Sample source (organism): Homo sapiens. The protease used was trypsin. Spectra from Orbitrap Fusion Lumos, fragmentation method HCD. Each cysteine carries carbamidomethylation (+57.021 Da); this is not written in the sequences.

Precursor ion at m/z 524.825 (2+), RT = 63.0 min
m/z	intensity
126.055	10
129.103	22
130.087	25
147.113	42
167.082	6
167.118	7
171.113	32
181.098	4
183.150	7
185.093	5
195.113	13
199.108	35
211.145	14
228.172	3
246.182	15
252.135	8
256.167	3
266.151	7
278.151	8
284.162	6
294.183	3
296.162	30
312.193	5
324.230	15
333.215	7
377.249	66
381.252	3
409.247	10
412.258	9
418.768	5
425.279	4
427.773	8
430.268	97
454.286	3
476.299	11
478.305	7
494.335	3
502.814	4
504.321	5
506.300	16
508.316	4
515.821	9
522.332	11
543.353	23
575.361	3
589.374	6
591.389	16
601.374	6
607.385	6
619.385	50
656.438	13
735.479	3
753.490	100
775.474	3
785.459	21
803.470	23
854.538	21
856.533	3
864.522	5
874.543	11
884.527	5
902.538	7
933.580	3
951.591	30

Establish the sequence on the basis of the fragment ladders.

Precursor m/z = 524.825, charge = 2+, neutral mass = 1047.635 Da.

The y series is read from the C-terminus and starts from water plus a proton (19.018):
y1 147.113: +128.095 = K
y2 246.182: +99.069 = V
y3 333.215: +87.033 = S
y4 430.268: +97.053 = P
y5 543.353: +113.085 = L/I
y6 656.438: +113.085 = L/I
y7 753.490: +97.052 = P
y8 854.538: +101.048 = T
y9 951.591: +97.053 = P
Beyond the last y ion, up to the whole peptide (MH+): 97.05 = P

b series from the N-terminal end, starting value H+ (1.007):
b2 195.113: +194.106 = tentatively P + P
b3 296.162: +101.049 = T
b5 506.300: +210.138 = a gap consistent with L/I + P
b6 619.385: +113.085 = L/I
b8 803.470: +184.085 = a gap consistent with P + S
b9 902.538: +99.068 = V
Interval from the last b ion to the full peptide (MH+ less H2O): 128.09 = K

The peptide assignment is PPTPLLPSVK, for which the calculated mass is 1047.633 Da. Note that the steps do not separate L from I.

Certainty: firm
Matched peaks:
ion	m/z
y1-H2O	129.10
y1-NH3	130.09
y1	147.11
internal PS-H2O	167.08
a2	167.12
internal PT-CO	171.11
internal PT-H2O	181.10
internal PL-CO	183.15
internal PS	185.09
b2	195.11
internal PT	199.11
internal PL	211.15
y2-H2O	228.17
y2	246.18
internal PSV-H2O	266.15
b3-H2O	278.15
internal PSV	284.16
internal TPL-H2O	294.18
b3	296.16
internal TPL	312.19
internal PLL	324.23
y3	333.22
y7²⁺	377.25
internal PTPL	409.25
y4-H2O	412.26
y8-H2O²⁺	418.77
internal TPLL	425.28
y8²⁺	427.77
y4	430.27
y9²⁺	476.30
a5	478.31
b5	506.30
internal PLLPS	508.32
p-H2O²⁺	515.82
internal PTPLL	522.33
y5	543.35
a6	591.39
b6-H2O	601.37
internal PLLPSV	607.39
b6	619.39
y6	656.44
y7-H2O	735.48
y7	753.49
a8	775.47
b8-H2O	785.46
b8	803.47
y8	854.54
a9	874.54
b9-H2O	884.53
b9	902.54
y9-H2O	933.58
y9	951.59